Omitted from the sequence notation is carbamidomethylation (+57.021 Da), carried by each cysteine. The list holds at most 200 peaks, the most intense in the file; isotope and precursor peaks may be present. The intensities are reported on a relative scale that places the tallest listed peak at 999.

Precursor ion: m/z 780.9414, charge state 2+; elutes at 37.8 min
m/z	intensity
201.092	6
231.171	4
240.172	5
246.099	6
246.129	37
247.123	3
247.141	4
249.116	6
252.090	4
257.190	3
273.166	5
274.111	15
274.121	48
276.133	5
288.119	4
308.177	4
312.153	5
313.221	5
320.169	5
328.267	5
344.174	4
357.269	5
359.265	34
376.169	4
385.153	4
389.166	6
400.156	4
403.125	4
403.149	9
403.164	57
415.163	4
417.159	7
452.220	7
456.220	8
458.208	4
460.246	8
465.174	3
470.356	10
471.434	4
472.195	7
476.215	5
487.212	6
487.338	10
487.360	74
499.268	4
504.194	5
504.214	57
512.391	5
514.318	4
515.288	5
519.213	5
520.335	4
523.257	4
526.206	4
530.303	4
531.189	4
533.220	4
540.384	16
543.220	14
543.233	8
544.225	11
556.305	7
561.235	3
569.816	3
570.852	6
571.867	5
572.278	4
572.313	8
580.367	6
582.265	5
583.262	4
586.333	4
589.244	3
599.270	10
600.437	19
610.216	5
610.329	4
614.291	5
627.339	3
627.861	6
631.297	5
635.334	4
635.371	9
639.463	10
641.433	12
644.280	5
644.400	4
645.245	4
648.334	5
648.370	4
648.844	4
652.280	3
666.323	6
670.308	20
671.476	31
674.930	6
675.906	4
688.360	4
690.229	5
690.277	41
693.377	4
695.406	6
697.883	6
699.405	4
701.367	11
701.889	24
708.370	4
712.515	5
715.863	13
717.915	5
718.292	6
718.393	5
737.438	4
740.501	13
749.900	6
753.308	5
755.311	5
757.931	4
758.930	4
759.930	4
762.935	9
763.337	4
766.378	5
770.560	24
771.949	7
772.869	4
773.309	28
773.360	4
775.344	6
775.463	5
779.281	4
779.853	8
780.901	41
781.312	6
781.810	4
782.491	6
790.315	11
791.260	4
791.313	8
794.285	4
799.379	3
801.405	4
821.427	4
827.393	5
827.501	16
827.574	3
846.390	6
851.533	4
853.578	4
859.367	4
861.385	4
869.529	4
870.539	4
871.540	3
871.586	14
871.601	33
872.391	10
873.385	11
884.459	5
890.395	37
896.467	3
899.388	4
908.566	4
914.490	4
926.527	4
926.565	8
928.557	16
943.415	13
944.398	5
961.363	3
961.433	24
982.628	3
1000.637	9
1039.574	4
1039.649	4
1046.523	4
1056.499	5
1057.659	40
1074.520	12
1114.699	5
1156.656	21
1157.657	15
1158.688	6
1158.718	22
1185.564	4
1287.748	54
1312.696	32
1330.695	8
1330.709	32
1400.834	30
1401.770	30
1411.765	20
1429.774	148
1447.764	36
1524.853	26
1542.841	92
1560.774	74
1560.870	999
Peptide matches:
#1 CLETGETVAIKKVL [99%]
PTMs: only the fixed ones
Formula: C68H121N17O22S
Bonds covered: 13 of 13
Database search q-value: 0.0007
Precursor neutral mass: 1559.868 Da
Specificity: one end was not made by the enzyme
Order not shown by the fragments: none
Interpreted peaks:
1560.870,prec
1429.774,b13
487.360,y4
504.214,b4
403.164,b3
1287.748,y12
274.121,b2
690.277,b6
1057.659,y10
890.395,b8
246.129,a2
359.265,y3
871.601,y8
1330.709,b12
1312.696,b12-H2O
671.476,y6
1401.770,a13
1400.834,y13
773.309,b7-H2O
770.560,y7
961.433,b9
1158.718,y11
1411.765,b13-H2O
600.437,y5
543.220,b5-H2O
943.415,b9-H2O
1074.520,b10
872.391,b8-H2O
635.371,y12-H2O++
1000.637,y9
417.159,ETGE internal
389.166,TGET internal
570.852,y11-H2O++
476.215,a4
1056.499,b10-H2O
313.221,AIK internal
520.335,y10-H2O++
1039.649,y10-H2O
385.153,b3-H2O
1185.564,b11-NH3
231.171,y2
288.119,ETG internal
853.578,y8-H2O
1046.523,a10
561.235,b5
982.628,y9-H2O

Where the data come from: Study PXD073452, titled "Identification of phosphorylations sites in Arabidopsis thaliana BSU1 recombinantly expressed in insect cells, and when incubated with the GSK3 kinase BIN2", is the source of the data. Species sampled: Arabidopsis thaliana. The peptides come from proteins digested with chymotrypsin.